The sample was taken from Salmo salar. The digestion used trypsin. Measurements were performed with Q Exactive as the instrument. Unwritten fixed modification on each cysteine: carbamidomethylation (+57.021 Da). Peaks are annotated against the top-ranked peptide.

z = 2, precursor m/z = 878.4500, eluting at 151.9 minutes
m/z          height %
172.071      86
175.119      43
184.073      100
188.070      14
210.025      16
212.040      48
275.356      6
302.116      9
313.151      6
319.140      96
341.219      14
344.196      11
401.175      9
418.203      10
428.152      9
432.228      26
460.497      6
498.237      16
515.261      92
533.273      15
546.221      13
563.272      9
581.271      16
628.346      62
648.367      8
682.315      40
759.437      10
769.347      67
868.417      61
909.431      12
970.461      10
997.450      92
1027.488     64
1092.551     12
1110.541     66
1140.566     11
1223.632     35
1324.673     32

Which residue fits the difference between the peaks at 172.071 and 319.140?
Observed difference: 147.069. Matching residue: phenylalanine (F). Residue mass: 147.068.

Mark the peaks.
172.07 b_1; 175.12 y_1; 302.12 b_2-17; 319.14 b_2; 401.18 y_3-17; 418.20 y_3; 432.23 b_3; 515.26 b_4-18; 533.27 b_4; 581.27 y_4; 628.35 b_5-18; 682.32 y_5; 759.44 b_6; 769.35 y_6; 868.42 y_7; 997.45 y_8; 1110.54 y_9; 1223.63 y_10; 1324.67 y_11

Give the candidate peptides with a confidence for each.
[Carbamyl]-QFLTLLEVSTYNER
Estimated confidence: fairly confident, 90%

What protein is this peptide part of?
Apolipoprotein B-100 (LOC123723740, A0A1S3M8S7), residues 272 to 285 (shared; other genes: 1).

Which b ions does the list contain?
b1, b2, b3, b4 and b6.